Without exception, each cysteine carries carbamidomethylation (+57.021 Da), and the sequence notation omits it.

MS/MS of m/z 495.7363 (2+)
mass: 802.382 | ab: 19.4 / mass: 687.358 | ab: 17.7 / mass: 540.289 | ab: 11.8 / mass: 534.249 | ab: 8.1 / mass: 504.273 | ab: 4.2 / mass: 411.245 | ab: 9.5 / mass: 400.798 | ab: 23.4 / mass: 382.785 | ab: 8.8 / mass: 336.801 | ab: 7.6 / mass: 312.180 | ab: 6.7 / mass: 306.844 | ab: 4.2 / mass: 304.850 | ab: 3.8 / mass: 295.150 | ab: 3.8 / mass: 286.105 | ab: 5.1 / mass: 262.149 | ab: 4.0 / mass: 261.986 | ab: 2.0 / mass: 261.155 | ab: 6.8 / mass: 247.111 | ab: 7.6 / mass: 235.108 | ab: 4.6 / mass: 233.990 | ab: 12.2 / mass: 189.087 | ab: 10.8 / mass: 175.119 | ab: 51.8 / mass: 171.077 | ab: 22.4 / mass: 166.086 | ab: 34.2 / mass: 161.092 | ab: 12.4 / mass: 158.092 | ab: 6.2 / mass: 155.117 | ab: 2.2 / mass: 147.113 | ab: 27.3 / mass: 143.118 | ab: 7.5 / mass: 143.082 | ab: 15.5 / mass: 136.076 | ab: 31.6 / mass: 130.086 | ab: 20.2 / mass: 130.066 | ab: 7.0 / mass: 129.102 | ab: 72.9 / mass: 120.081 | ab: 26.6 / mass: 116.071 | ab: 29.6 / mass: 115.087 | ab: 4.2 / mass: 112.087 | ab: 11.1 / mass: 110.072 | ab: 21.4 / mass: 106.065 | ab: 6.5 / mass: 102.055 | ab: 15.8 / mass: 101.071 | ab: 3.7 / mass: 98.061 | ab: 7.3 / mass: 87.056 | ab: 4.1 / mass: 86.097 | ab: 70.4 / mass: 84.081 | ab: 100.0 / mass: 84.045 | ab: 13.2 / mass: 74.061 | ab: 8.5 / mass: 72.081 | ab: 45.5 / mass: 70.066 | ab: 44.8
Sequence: STDFEVHR (firm, 99%)
Theoretical neutral mass: 989.4567 Da
Precursor mass error: +1.4 ppm
Cleavages seen: 6 of 7
Peaks accounted for: y1 175.119 | V immonium 72.081 | F immonium 120.081 | b2-H2O 171.077 | H immonium 110.072 | y6 802.382 | y5 687.358 | E immonium 102.055 | E-H2O immonium 84.045 | a2 161.092 | y4 540.289 | R-NH3 immonium 112.087 | b2 189.087 | y3 411.245 | T immonium 74.061 | y2 312.180 | y1-NH3 158.092 | b3-H2O 286.105 | y2-NH3 295.150

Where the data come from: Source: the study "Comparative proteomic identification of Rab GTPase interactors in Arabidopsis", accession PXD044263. The sample comes from Arabidopsis thaliana. The proteins were cleaved with trypsin. Spectra were acquired on Q Exactive.